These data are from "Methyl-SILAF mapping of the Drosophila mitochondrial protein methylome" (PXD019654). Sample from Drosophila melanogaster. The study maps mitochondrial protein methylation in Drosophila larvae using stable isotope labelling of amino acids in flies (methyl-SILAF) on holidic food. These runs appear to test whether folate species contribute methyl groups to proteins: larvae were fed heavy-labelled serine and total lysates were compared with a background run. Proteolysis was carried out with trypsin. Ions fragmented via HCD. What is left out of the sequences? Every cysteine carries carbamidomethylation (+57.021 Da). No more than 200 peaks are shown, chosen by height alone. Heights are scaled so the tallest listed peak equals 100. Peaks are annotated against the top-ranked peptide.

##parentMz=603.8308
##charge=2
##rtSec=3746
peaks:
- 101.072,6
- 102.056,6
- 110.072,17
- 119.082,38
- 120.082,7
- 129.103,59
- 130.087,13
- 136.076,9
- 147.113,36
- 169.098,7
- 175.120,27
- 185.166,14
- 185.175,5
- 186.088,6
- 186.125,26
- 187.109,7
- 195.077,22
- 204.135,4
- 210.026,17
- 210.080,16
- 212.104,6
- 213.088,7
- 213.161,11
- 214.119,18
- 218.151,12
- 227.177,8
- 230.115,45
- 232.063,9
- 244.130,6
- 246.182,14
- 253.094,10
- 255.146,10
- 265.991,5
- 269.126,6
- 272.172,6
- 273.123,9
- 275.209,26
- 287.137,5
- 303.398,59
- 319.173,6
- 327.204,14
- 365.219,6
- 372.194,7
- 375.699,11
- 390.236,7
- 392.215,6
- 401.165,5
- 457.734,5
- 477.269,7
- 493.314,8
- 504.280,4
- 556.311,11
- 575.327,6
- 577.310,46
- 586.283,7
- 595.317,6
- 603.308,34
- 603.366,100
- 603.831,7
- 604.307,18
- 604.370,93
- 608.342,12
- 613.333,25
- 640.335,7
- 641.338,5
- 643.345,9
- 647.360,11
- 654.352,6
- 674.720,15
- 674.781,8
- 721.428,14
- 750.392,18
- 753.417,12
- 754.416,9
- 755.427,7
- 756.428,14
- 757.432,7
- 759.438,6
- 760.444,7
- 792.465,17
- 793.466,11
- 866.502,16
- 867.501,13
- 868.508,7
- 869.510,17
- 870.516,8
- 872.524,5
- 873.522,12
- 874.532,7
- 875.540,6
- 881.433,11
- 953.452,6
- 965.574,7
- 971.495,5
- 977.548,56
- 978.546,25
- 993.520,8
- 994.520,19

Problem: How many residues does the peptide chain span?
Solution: It contains 11 residues.

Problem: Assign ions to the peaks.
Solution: 147.113 -> y1+ +K; 218.151 -> y2+ +A; 365.219 -> y3+ +F; 493.314 -> y4+ +K; 608.342 -> y5+ +D; 721.428 -> y6+ +L; 792.465 -> y7+ +A; 977.548 -> y9+ +GQ; 230.115 -> b2+ +TQ; 287.137 -> b3+ +G; 129.103 -> y1-H2O+; 130.087 -> y1-NH3+; 212.104 -> b2-H2O+; 213.088 -> b2-NH3+; 269.126 -> b3-H2O+; 971.495 -> b9-H2O+; 595.317 -> precursor-NH3++; 603.831 -> precursor++; 101.072 -> imm Q; 120.082 -> imm F; 793.466 -> y7+ isotope; 978.546 -> y9+ isotope

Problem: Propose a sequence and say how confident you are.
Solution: TQGQALDKFAK - very high, 99%